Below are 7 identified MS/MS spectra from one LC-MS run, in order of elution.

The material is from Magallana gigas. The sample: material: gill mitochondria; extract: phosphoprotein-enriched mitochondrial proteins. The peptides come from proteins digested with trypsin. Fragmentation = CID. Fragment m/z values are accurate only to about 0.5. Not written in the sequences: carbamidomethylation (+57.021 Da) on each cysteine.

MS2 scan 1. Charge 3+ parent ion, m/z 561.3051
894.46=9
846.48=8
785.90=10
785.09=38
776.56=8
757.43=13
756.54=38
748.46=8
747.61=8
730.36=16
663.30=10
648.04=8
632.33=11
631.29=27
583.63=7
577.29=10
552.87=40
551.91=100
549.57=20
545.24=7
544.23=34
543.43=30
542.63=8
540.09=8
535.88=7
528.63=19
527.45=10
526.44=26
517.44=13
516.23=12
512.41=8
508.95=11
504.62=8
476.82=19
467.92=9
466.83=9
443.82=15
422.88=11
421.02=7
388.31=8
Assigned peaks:
y4: 388.31
y5 +Q: 516.23
y6 +D: 631.29
y7 +V: 730.36
y14+++: 466.83
y16++ +GG: 756.54
y17++ +G: 785.09
b11++: 476.82
b12++ +V: 526.44
b14++ +DQ: 648.04
y16-H2O++: 747.61
b8-NH3: 663.30
b11-H2O++: 467.92
b12-H2O++: 517.44
y6 isotope: 632.33
Assignment: LGGGGKPLGSQVDQGGVR
ID confidence: 90%
PTMs: none
Elemental formula: C70H120N24O24
Precursor mass error: +1.6 ppm
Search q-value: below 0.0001
Residues whose order the peaks leave open: G5-Q11, G15-R18

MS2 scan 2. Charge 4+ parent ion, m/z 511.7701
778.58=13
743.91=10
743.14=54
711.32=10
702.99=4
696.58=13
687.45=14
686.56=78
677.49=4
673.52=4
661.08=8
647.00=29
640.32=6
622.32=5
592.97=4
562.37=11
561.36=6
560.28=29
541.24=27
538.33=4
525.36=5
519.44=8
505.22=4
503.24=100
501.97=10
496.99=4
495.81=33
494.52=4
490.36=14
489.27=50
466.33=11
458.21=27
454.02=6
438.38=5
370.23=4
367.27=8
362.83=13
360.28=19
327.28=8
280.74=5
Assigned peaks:
y3 +GQR: 360.28
y4 +E: 489.27
y5 +A: 560.28
y5++: 280.74
y6 +L: 673.52
y11++: 661.08
y12++ +A: 696.58
b5: 525.36
b6++ +Q: 327.28
b7++ +A: 362.83
b11++: 622.32
b12++ +Q: 686.56
b12+++: 458.21
b13++ +L: 743.14
b13+++: 495.81
b14++ +A: 778.58
b14+++: 519.44
b15+++ +E: 562.37
y4 isotope: 490.36
y5 isotope: 561.36
Assignment: RPAEAQAYKVEQLAEGQR
ID confidence: 99%
PTMs: none
Elemental formula: C87H142N28O29
Precursor mass error: +0.8 ppm
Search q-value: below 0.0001
Residues whose order the peaks leave open: R1-A5, Y8-E11, G16-R18

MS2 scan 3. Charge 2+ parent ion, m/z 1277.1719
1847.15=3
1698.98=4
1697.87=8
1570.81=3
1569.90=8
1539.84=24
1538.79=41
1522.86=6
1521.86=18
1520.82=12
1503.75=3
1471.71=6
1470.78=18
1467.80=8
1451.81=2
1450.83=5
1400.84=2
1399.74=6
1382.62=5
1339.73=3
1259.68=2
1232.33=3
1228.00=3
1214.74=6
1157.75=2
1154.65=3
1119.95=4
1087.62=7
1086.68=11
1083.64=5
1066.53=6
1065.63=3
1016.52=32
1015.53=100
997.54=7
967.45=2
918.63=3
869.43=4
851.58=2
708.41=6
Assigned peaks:
y6: 708.41
y8 +PL: 918.63
y9 +P: 1015.53
y10 +A: 1086.68
y11 +A: 1157.75
y12 +G: 1214.74
y14 +QG: 1399.74
y15 +A: 1470.78
y16 +V: 1569.90
y17 +Q: 1697.87
b11: 1083.64
b12 +A: 1154.65
b14 +QG: 1339.73
b16 +GA: 1467.80
b17 +A: 1538.79
y9-H2O: 997.54
b10-NH3: 967.45
b11-H2O: 1065.63
b11-NH3: 1066.53
b16-NH3: 1450.83
b17-H2O: 1520.82
b17-NH3: 1521.86
y9 isotope: 1016.52
y10 isotope: 1087.62
y14 isotope: 1400.84
b16-NH3 isotope: 1451.81
y15 isotope: 1471.71
b17-NH3 isotope: 1522.86
b17 isotope: 1539.84
y16 isotope: 1570.81
y17 isotope: 1698.98
Assignment: VSQLTGGNVQVAQGGAAPPLTMDTIK
ID confidence: 90%
PTMs: none
Elemental formula: C109H185N31O37S
Precursor mass error: +0.9 ppm
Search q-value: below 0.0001
Residues whose order the peaks leave open: V1-V9, Q13-G14, P19-L20, T21-K26

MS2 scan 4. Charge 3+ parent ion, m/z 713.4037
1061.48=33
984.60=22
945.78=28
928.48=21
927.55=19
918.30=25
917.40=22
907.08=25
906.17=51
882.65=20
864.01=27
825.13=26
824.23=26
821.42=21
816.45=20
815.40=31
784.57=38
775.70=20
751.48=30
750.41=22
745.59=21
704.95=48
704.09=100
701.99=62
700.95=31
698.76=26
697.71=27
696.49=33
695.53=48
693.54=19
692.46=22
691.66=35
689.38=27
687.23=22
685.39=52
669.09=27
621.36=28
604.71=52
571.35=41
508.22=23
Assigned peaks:
y5: 571.35
y6 +N: 685.39
b9: 927.55
b14++: 691.66
b16++ +AN: 784.57
b18++ +PV: 882.65
y9 or b10: 984.60
Assignment: KLSLGITDVGIGNNANPVSLR
ID confidence: 90%
PTMs: none
Elemental formula: C92H160N28O30
Precursor mass error: +1.8 ppm
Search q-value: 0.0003
Residues whose order the peaks leave open: K1-V9, G10-N14, P17-V18, S19-R21

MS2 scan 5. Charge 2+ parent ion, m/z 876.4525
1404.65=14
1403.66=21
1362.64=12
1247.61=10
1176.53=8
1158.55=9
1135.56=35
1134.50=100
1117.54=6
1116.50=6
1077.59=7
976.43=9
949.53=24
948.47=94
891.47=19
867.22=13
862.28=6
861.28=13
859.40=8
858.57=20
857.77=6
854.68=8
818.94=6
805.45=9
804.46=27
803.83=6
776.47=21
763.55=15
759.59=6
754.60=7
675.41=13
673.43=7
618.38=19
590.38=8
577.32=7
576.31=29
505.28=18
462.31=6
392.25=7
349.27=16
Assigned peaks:
y3 +SSR: 349.27
y4 +I: 462.31
y5 +N: 576.31
y6 +V: 675.41
y7 +T: 776.47
y8 +D: 891.47
y9 +G: 948.47
y10 +W: 1134.50
y11 +I: 1247.61
y12 +D: 1362.64
y13++ +Y: 763.55
b4: 505.28
b5 +I: 618.38
b6 +W: 804.46
b8 +GD: 976.43
b9 +T: 1077.59
b10 +V: 1176.53
b12 +NI: 1403.66
y10-H2O: 1116.50
y10-NH3: 1117.54
y13-H2O++: 754.60
b10-H2O: 1158.55
a5: 590.38
p-H2O++: 867.22
y5 isotope: 577.32
b6 isotope: 805.45
y9 isotope: 949.53
y10 isotope: 1135.56
b12 isotope: 1404.65
Assignment: LLYDIWGDTVNISSR
ID confidence: 99%
PTMs: none
Elemental formula: C79H122N20O25
Precursor mass error: +0.8 ppm
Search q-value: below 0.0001
Residues whose order the peaks leave open: S13-R15

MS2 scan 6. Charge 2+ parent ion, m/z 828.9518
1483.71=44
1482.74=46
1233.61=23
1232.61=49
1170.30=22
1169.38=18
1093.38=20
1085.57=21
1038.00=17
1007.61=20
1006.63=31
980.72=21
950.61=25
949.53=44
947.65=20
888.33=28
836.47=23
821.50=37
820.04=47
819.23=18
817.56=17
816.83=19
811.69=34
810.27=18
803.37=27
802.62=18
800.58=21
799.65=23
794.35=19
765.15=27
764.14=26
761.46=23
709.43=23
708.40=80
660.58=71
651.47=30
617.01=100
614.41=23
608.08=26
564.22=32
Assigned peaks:
y4: 564.22
y6 +GS: 708.40
y7 +L: 821.50
y9 +NA: 1006.63
y11 +PE: 1232.61
y11++: 617.01
y12++ +S: 660.58
b8: 836.47
b9 +L: 949.53
b11 +GS: 1093.38
b14 +YLI: 1482.74
y11-H2O++: 608.08
y5 or b6: 651.47
p-H2O++: 820.04
y6 isotope: 709.43
b9 isotope: 950.61
y9 isotope: 1007.61
y11 isotope: 1233.61
b14 isotope: 1483.71
Assignment: (pyro)-QLLSPENALGSYLIR
ID confidence: 99%
PTMs: cyclisation to pyroglutamate on the N-terminus
Elemental formula: C75H121N19O23
Precursor mass error: +0.5 ppm
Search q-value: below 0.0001
Residues whose order the peaks leave open: Q1-L3, P5-E6, N7-A8, G10-S11, Y12-I14

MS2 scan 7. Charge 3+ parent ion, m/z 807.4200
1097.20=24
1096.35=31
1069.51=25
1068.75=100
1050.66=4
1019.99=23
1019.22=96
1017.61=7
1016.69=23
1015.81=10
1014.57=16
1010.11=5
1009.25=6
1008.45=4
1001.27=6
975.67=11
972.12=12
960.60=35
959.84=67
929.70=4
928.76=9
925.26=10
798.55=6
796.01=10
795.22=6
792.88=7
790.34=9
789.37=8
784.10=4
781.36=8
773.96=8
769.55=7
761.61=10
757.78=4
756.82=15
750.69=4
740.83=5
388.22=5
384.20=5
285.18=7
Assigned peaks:
y16++: 925.26
y17++ +T: 975.67
y18++ +S: 1019.22
y19++ +V: 1068.75
y20+++ +L: 750.69
y21+++ +G: 769.55
b3 +NGL: 285.18
b4 +V: 384.20
b18-H2O++: 959.84
Assignment: NGLVSTDEITTTVESLIYHSIK
ID confidence: 90%
PTMs: none
Elemental formula: C106H174N26O38
Precursor mass error: -4.2 ppm
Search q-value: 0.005
Residues whose order the peaks leave open: D7-K22